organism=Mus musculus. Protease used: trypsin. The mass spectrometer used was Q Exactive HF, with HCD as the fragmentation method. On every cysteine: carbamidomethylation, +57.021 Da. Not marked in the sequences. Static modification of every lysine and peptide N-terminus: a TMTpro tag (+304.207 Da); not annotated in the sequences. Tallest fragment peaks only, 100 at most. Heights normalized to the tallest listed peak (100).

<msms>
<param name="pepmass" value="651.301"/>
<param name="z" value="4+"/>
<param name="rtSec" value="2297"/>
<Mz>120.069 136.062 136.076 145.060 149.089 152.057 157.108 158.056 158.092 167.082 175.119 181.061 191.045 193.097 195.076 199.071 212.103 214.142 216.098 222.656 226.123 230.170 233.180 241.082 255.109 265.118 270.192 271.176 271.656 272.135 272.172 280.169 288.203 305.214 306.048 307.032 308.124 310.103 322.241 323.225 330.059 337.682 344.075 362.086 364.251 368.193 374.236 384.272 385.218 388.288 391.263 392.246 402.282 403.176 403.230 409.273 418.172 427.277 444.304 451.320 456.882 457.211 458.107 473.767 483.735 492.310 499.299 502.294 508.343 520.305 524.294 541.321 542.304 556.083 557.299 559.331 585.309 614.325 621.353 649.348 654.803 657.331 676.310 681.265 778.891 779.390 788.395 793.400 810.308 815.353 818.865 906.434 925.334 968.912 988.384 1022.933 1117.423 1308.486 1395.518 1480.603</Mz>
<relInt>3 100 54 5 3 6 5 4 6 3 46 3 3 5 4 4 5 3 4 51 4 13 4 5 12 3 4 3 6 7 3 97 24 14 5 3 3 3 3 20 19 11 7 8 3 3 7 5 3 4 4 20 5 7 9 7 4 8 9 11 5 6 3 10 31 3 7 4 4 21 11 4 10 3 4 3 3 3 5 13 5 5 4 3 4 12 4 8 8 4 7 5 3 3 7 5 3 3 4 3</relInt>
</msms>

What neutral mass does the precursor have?
Subtract 1.00728 from the m/z and multiply the result by 4: 2601.175 Da.

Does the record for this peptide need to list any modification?
The answer is no.

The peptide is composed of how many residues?
18 residues in total.

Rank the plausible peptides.
SQESGYYDRMDYEDDRLR
Match confidence: very strong
Lower-ranked matches: none in contention

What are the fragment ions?
Imm-Y 136.08
internal SG 145.06
y1-H2O 157.11
y1-NH3 158.09
y1 175.12
y3-NH3 2+ 214.14
y3 2+ 222.66
y2-H2O 270.19
y2-NH3 271.18
y4-NH3 2+ 271.66
internal DR 272.14
y4 2+ 280.17
y2 288.20
tag ion 305.21
internal SGY 308.12
y5 2+ 337.68
a1 364.25
internal DRL 385.22
b1 392.25
internal DRM 403.18
y3-NH3 427.28
y3 444.30
y10 3+ 456.88
y7 2+ 483.74
a2 492.31
b2-H2O 502.29
b2 520.31
y4-H2O 541.32
y4-NH3 542.30
y4 559.33
a3 621.35
b3 649.35
y5-NH3 657.33
y10-NH3 2+ 676.31
b5 793.40
y12-NH3 2+ 815.35
b11 2+ 818.87
y15-NH3 2+ 968.91

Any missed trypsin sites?
2, after R9 and R16.